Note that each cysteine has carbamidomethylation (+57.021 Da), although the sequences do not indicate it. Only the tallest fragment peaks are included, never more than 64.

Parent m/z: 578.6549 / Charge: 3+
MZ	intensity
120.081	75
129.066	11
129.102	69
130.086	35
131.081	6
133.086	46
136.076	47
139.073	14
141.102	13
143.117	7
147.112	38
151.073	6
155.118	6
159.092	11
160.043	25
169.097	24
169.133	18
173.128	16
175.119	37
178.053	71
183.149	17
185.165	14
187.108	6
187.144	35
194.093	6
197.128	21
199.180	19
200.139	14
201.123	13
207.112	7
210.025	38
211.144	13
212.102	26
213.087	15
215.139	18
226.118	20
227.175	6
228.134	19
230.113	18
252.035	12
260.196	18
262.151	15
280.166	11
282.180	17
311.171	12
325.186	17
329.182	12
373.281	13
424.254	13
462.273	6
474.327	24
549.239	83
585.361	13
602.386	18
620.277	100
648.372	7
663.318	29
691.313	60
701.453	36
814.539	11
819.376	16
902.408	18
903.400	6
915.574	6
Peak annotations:
  129.102 y1-H2O+
  130.086 y1-NH3+
  136.076 imm Y
  147.112 y1+
  187.144 y3++
  260.196 y2+
  311.171 int(VQT-H2O)
  329.182 int(VQT)
  373.281 y3+
  474.327 y4+
  549.239 b4+
  585.361 y5-NH3+
  602.386 y5+
  620.277 b5+
  663.318 a6+
  691.313 b6+
  701.453 y6+
  814.539 y7+
  819.376 b7+
  902.408 b8-H2O+
  903.400 b8-NH3+
Ranked matches:
1. RNYDAAQTLVQTLIK (high, 99%)
Formula: C76H128N22O24
Calculated monoisotopic mass: 1732.9472 Da
Precursor mass error: -2.5 ppm
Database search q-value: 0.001
From protein: Piwi-like protein 1 (XELAEV_18014073mg, A0A974DSV2)
Position in protein: 514-528
Precursor neutral mass: 1732.943 Da
Order taken from the database: R1-D4

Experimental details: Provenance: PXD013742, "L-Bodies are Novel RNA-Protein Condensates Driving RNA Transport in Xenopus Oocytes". organism=Xenopus laevis. Sample details: material: oocyte lysate, cross-linked, size-exclusion void-volume fractions; time: stage II oocyte. Protease used: trypsin. The mass spectrometer was Q Exactive.